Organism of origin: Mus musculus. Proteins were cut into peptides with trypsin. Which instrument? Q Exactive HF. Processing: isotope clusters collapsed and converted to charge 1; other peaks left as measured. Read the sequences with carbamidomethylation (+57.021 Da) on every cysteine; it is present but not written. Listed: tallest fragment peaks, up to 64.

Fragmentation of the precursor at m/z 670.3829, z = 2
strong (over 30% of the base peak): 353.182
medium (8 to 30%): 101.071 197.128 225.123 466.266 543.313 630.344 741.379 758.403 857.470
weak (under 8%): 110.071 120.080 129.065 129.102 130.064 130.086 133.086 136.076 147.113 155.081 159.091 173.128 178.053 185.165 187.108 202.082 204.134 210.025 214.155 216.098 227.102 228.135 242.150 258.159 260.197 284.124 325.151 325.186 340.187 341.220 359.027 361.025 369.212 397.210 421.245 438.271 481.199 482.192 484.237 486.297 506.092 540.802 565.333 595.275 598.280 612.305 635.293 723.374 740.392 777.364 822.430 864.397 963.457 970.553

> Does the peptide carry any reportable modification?
No, there is none to report.

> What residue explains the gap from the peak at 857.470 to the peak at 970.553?
The residue mass of leucine or isoleucine (L/I) is 113.084, which matches the gap of 113.083.

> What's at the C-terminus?
Lysine [K].

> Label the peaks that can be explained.
a1 101.071, y1-H2O 129.102, y1-NH3 130.086, y1 147.113, int GP 155.081, a2 214.155, int QS 216.098, b2-NH3 225.123, int PE 227.102, int VQ 228.135, b2 242.150, y2 260.197, int GPE 284.124, int PEL 340.187, int QLV 341.220, b3-NH3 353.182, int GPEL 397.210, b4-NH3 466.266, y10-H2O++ 540.802, y5 543.313, b5-NH3 565.333, y6 630.344, y7-H2O 740.392, y7-NH3 741.379, y7 758.403, y8 857.470, y9 970.553

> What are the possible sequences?
QIQLVQSGPELK
Confidence: high, 99%

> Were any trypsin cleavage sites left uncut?
No missed sites.

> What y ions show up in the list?
y1, y2, y5, y6, y7, y8 and y9.